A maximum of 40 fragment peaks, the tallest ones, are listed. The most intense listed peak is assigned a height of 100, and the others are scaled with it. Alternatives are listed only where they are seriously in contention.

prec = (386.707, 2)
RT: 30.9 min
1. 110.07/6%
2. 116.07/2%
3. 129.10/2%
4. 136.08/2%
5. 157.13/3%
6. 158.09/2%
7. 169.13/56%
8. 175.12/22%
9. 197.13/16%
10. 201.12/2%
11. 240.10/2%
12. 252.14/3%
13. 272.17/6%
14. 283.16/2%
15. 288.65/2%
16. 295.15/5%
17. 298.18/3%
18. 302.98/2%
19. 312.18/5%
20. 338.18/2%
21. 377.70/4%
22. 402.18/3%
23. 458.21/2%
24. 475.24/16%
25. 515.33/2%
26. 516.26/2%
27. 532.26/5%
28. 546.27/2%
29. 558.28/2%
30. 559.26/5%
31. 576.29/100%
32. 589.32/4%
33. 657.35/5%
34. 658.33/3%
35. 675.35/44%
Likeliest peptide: PVTYHR - confident, 99%
Modifications: none
Elemental formula: C35H53N11O9
Monoisotopic mass: 771.4028 Da
Matched intensity: 90%
Backbone bonds with an ion: 5 of 5
From protein: Rho-related GTP-binding protein RhoD (RHOD, O00212)
Position in protein: 150-155
Taxon: Homo sapiens
Order not fixed by the main ion series: none
Interpreted peaks:
576.29  y(4)
169.13  a(2)
675.35  y(5)
175.12  y(1)
197.13  b(2)
475.24  y(3)
110.07  imm(H)
295.15  y(2)-NH3
312.18  y(2)
657.35  y(5)-H2O
559.26  y(4)-NH3
377.70  precursor-H2O²⁺
298.18  b(3)
658.33  y(5)-NH3
402.18  int TYH
288.65  y(4)²⁺
558.28  y(4)-H2O
458.21  y(3)-NH3
338.18  y(5)²⁺
201.12  int VT
136.08  imm(Y)
158.09  y(1)-NH3

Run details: Sampled organism(s): Homo sapiens. For these spectra the fragmentation method was HCD.